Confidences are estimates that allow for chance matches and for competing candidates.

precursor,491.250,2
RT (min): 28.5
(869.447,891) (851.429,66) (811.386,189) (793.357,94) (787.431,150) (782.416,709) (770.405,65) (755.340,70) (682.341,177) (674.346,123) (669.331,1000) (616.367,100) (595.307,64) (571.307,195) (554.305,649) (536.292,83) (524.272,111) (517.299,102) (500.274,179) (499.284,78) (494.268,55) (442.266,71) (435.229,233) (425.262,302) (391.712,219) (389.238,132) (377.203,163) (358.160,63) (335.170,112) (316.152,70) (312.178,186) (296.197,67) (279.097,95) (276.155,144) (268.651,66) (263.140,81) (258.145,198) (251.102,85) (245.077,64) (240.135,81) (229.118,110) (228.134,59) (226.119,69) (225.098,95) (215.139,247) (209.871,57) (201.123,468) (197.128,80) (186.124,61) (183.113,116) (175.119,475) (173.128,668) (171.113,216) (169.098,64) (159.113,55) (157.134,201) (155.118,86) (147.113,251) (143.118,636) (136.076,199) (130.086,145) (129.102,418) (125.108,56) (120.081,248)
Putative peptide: GLESAFTEK (99%)
Chemical formula: C43H68N10O16
Calculated mass: 980.4815 Da
Share of listed intensity explained: 23%
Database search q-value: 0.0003
Measured neutral mass: 980.485 Da
Order taken from the database: G1-L2
Interpreted peaks:
a2+	143.118
y1-H2O+	129.102
y1+	147.113
imm(F)	120.081
b2+	171.113
y2-H2O+	258.145
y7+	811.386
y6+	682.341
y3+	377.203
y1-NH3+	130.086
y2+	276.155
y4+	524.272
y5+	595.307

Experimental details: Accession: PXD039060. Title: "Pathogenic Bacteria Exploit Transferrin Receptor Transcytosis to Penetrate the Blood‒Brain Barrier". The sample material stems from Homo sapiens. Experimental condition: strain: HBMEC (human brain microvascular endothelial cells). Protease used: trypsin. Fragmentation by HCD; spectra measured on Q Exactive HF.